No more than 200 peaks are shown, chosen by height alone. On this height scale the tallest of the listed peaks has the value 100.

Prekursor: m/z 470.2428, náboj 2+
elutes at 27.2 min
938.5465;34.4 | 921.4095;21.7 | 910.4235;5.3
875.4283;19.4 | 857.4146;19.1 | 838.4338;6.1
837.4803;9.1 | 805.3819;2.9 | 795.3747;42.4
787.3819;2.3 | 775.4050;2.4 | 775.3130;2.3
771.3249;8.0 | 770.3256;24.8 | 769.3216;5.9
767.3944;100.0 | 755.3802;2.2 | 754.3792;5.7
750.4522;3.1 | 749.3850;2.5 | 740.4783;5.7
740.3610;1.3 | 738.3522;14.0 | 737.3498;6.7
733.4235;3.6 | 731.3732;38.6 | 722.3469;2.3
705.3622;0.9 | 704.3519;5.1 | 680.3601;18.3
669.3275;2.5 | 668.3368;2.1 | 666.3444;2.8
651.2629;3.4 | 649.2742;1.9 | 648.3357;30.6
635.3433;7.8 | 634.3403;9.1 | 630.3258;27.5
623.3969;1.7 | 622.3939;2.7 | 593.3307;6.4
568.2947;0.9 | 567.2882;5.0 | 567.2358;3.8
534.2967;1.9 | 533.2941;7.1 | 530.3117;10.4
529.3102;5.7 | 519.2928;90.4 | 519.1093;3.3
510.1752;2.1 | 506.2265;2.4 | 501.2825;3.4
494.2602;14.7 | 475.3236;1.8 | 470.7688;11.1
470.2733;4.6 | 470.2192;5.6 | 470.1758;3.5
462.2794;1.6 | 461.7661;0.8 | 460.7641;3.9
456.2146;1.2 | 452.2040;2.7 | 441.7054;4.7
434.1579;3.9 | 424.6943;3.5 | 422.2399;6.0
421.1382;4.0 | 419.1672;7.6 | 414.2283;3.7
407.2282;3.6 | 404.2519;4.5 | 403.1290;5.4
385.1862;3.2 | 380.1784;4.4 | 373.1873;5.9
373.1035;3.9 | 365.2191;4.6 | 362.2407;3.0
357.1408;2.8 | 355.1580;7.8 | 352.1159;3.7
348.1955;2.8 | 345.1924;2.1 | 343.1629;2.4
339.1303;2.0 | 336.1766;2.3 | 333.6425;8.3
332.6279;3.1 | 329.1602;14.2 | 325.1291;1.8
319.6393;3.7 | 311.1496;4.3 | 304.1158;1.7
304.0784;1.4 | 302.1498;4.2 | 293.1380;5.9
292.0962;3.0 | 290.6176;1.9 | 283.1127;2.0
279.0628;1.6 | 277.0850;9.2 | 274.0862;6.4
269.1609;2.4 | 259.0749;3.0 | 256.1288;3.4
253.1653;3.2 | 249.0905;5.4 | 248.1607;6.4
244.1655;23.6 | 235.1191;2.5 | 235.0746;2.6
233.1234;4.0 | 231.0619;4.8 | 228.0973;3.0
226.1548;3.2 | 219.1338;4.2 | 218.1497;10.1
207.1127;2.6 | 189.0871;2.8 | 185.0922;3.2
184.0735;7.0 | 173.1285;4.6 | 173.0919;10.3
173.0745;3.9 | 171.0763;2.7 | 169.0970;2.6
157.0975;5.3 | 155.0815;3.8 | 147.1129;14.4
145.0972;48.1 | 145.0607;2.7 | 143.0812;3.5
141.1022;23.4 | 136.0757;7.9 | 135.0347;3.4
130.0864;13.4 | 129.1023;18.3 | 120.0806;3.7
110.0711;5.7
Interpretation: TASSVSYPK
Certainty: 99%
Modified residues: none
From protein: Frizzled-8 (FZD8, Q9H461)
Position in protein: 679-687
Protein's organism: Homo sapiens
Labelled peaks:
y1	147.11
y2	244.17
y3	407.23
y4	494.26
y5	593.33
y6	680.36
y7	767.39
y8	838.43
b2	173.09
y1-H2O	129.10
y1-NH3	130.09
y2-H2O	226.15
y7-H2O	749.39
b2-H2O	155.08
a2	145.10
imm(Y)	136.08
Likely interfering peptide: GSM(+15.99)EPGFAK, 2+, precursor 470.22. Ions: b2 145.06, y2 218.15, b3 292.10, y3 365.22, b4 421.14, y4 422.24, y5 519.29, y6 648.34, y7 795.37

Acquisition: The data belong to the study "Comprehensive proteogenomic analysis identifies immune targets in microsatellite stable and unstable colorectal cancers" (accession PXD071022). The sample was sourced from Homo sapiens. Sample details: material: primary tumor tissue (colon); clinical group: gastrointestinal stromal tumor; extract: HLA class I peptides (W6/32 immunoprecipitation). There was no protease digestion in this experiment. Data acquired on Orbitrap Ascend.